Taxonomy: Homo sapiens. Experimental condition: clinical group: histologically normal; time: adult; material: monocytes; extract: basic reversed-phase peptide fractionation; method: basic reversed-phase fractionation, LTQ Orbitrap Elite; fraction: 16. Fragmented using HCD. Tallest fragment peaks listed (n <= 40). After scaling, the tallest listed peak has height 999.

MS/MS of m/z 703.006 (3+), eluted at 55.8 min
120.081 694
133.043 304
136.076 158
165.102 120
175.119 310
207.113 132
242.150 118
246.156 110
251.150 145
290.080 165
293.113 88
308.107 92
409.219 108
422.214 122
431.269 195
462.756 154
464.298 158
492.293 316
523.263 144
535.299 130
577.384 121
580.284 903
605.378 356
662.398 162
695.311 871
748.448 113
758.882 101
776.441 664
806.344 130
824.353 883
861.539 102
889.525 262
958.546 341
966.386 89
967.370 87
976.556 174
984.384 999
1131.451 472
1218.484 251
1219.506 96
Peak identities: 175.119 y1+, 246.156 y2+, 409.219 y3+, 523.263 y4+, 580.284 y5+, 695.311 y6+, 824.353 y7+, 984.384 y8+, 1131.451 y9+, 1218.484 y10+, 242.150 b3+, 492.293 b5+, 605.378 b6+, 662.398 b7+, 776.441 b8+, 889.525 b9+, 976.556 b10+, 806.344 y7-H2O+, 958.546 b10-H2O+, 464.298 a5+, 577.384 a6+, 748.448 a8+, 251.150 internal-LH, 290.080 internal-C(+57.02)E, 308.107 internal-FC(+57.02), 422.214 internal-HLGN, 120.081 immonium F, 133.043 immonium C(cam), 136.076 immonium Y
Best candidate: AGILHLGNISFC(+57.02)EDGNYAR
Assignment confidence: 0.99
Next best: none in contention
PTMs: carbamidomethylation on C12; Molecular formula: C91H139N27O29S; Backbone bonds with an ion: 15 of 18; From protein: Unconventional myosin-If (MYO1F, O00160); Residues: 278-296; Species: Homo sapiens